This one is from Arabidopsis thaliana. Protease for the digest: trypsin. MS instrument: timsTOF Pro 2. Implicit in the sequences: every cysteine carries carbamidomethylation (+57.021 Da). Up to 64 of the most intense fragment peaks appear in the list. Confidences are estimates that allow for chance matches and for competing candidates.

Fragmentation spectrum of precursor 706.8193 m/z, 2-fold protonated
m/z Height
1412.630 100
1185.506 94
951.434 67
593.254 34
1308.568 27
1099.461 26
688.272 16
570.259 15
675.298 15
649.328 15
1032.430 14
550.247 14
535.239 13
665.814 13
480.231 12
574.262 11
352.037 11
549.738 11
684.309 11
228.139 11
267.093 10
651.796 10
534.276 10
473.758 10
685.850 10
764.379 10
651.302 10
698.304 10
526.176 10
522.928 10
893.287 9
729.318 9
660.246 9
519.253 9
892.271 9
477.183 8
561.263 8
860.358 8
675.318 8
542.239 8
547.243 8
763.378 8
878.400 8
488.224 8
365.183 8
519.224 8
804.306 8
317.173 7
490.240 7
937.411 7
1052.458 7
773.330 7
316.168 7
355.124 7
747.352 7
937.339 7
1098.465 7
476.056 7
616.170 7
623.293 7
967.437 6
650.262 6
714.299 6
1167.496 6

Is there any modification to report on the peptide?
Yes, the peptide has oxidation on M4.

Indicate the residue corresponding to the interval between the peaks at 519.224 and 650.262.
Between the peaks lies a gap of 131.038, matching methionine (M), for which the residue mass is 131.040.

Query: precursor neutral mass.
1411.624 Da. Working: subtract the proton mass 1.00728 from the m/z, then multiply by 2.

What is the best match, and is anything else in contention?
{"NLSM(ox)GMNLGNMSK": 0.98}

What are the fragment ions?
y6-H2O^2 = 316.168; y3 = 365.183; b5 = 519.224; y10^2 = 549.738; y11^2 = 593.254; y6 = 649.328; b6 = 650.262; parent-NH3^2 = 698.304; y7 = 763.378; b8-NH3 = 860.358; y9 = 951.434; y10 = 1098.465; y11-H2O = 1167.496; y11 = 1185.506; parent = 1412.630